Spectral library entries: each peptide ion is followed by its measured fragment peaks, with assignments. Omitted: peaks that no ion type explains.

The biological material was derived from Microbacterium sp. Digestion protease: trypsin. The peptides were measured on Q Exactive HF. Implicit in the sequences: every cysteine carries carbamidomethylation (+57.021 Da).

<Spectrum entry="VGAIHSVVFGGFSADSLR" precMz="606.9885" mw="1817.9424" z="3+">
<mzs>1024.56 909.45 852.42 796.42 795.40 763.45 664.38 648.33 646.37 565.31 561.30 547.30 490.26 478.27 375.23 262.12 205.10 177.10 175.12</mzs>
<intensities>26 44 11 6 9 32 19 100 11 10 48 17 39 7 48 9 11 10 22</intensities>
<label>"b11" "y9" "y8" "y15++" "y7" "b8" "b7" "y6" "b7-H2O" "b6" "y5" "b6-H2O" "y4" "b5" "y3" "internal-FGG" "internal-FG" "internal-FG-CO" "y1"</label>
</Spectrum>
Confidence: 85%
Other candidates: IGAVHSVVFGGFSADSLR | 15%